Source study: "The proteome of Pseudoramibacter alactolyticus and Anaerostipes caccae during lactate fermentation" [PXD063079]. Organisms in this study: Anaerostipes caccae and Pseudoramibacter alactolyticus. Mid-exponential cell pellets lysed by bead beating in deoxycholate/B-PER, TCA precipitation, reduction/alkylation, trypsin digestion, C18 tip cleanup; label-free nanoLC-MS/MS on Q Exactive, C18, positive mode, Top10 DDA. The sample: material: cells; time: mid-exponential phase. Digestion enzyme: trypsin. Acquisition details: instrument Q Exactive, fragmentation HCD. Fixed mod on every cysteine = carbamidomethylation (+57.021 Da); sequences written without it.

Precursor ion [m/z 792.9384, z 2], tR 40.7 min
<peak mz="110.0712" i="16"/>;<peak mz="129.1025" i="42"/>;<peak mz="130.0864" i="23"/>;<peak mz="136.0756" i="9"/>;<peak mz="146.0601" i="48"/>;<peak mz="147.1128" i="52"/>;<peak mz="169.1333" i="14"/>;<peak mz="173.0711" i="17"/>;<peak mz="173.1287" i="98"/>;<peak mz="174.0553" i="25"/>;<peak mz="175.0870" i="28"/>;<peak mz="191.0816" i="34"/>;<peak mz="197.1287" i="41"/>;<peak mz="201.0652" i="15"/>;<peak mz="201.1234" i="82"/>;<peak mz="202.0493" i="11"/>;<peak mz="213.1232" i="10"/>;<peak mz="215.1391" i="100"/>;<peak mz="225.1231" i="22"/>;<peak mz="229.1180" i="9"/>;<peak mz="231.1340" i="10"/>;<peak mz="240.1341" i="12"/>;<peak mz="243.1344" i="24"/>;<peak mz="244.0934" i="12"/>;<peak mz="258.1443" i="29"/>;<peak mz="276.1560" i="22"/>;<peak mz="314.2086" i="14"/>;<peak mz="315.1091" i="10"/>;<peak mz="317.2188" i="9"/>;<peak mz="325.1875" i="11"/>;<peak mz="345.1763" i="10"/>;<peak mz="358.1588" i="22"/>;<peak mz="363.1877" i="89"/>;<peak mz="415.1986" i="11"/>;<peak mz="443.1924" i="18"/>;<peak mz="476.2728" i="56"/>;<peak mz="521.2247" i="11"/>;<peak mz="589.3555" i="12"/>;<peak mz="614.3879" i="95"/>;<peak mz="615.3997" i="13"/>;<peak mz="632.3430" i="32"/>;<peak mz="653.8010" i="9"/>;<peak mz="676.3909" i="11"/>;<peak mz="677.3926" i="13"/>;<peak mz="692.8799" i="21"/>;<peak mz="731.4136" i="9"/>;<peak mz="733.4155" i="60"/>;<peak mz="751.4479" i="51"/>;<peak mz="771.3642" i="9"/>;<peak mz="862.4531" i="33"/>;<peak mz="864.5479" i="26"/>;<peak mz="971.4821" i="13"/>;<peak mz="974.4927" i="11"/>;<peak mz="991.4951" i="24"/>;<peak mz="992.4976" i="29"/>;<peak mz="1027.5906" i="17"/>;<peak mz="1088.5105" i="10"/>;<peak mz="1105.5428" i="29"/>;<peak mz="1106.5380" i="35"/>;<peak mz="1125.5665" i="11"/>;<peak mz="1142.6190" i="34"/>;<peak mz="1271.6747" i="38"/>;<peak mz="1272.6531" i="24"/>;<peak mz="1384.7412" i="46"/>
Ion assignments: 173.1287 (a2); 614.3879 (y6); 201.1234 (b2); 733.4155 (y13-H2O(2+)); 147.1128 (y1); 751.4479 (y7); 1384.7412 (y12); 129.1025 (y1-H2O); 1271.6747 (y11); 1142.6190 (y10); 258.1443 (internal TVG); 130.0864 (y1-NH3); 358.1588 (internal LED); 692.8799 (y12(2+)); 1027.5906 (y9); 110.0712 (immonium H); 314.2086 (b3); 971.4821 (b8); 240.1341 (internal TVG-H2O); 521.2247 (internal LEDY); 317.2188 (y3); 136.0756 (immonium Y)
Best match: TVLEDYIHPTVGLK - secure, 99%
Formula: C73H117N17O22; Calculated monoisotopic mass: 1583.8559 Da; Mass error: +4.0 ppm; Explained intensity: 45%; Backbone bonds with an ion: 8 of 13; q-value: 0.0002; Observed mass: 1583.862 Da